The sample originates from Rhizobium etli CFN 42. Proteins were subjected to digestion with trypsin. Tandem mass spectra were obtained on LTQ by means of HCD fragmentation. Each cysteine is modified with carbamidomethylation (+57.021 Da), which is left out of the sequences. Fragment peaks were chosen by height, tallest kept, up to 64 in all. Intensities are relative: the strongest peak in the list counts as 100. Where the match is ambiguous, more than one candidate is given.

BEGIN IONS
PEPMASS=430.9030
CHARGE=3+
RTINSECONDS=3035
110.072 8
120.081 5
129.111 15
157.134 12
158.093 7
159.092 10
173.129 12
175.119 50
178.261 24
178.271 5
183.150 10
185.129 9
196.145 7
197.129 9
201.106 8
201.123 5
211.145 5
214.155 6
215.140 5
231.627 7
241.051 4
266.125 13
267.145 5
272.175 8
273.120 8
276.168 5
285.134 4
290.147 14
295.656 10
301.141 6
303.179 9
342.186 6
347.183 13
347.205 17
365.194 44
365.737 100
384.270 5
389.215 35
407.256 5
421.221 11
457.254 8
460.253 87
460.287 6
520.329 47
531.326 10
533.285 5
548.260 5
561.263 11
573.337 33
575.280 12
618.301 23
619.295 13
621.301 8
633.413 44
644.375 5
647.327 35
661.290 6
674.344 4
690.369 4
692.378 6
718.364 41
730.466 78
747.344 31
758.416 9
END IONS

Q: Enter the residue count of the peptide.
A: 13 residues.

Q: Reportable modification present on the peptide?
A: The answer is no.

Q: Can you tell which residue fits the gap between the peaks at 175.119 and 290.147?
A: Taking the difference yields 115.028, in agreement with aspartate (D), residue mass 115.027.

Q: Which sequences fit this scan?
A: HQVPAGGALAVDR
How sure: 99%

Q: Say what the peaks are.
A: 460.253 [y4], 175.119 [y1], 365.194 [b3], 718.364 [b8], 647.327 [b7], 389.215 [y3], 573.337 [y5], 290.147 [y2], 347.183 [b3-H2O], 266.125 [b2], 295.656 [b6++], 758.416 [y8], 110.072 [Imm-H], 273.120 [y2-NH3], 231.627 [b4++], 158.093 [y1-NH3], 267.145 [b5++], 533.285 [b5], 644.375 [y6], 690.369 [a8]

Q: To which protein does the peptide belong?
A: Methylenetetrahydrofolate--tRNA-(uracil-5-)-methyltransferase TrmFO (trmFO, Q2K957), residues 92 to 104.

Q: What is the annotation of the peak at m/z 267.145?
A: m/z 267.145 corresponds to b5++, i.e. the first 5 residues (HQVPA), charge 2+.